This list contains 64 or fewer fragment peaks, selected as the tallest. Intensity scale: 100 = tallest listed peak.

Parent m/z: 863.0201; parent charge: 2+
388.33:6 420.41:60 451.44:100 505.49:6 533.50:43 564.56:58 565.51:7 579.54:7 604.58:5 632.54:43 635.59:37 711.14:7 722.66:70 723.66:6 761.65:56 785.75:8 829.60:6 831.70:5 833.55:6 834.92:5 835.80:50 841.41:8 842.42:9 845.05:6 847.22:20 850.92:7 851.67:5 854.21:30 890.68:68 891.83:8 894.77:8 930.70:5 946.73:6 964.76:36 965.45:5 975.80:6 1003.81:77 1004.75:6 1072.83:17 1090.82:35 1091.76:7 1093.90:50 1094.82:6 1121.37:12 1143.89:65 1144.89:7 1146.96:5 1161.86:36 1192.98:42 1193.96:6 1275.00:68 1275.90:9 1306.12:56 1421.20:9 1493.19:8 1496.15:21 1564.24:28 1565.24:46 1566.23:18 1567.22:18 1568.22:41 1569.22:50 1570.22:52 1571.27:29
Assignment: (tmtpro)-DIVEELSALK(tmtpro)
Match probability: 0.99
Modifications: a TMTpro tag on the N-terminus and a TMTpro tag on K10
Bond coverage: 9 of 9
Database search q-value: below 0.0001
Protein: Proliferation marker protein Ki-67 (MKI67, P46013)
Species: Homo sapiens
Neutral mass: 1724.026 Da
Ion assignments:
  420.41 b1
  451.44 y1
  505.49 a2
  533.50 b2
  564.56 y2
  565.51 y2 13C
  604.58 a3
  632.54 b3
  635.59 y3
  722.66 y4
  723.66 y4 13C
  761.65 b4
  835.80 y5
  854.21 precursor-H2O^2
  890.68 b5
  891.83 b5 13C
  946.73 y6-H2O
  964.76 y6
  975.80 a6
  1003.81 b6
  1004.75 b6 13C
  1072.83 b7-H2O
  1090.82 b7
  1091.76 b7 13C
  1093.90 y7
  1094.82 y7 13C
  1161.86 b8
  1192.98 y8
  1193.96 y8 13C
  1275.00 b9
  1275.90 b9 13C
  1306.12 y9

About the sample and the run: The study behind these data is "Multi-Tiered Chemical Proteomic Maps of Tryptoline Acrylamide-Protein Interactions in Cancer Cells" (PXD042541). The sample derives from Homo sapiens. Recorded for this sample: strain: Ramos; material: cells. The proteins underwent trypsin digestion. Tandem mass spectra were obtained by CID. The fragment scans are low resolution (about ±0.5 m/z).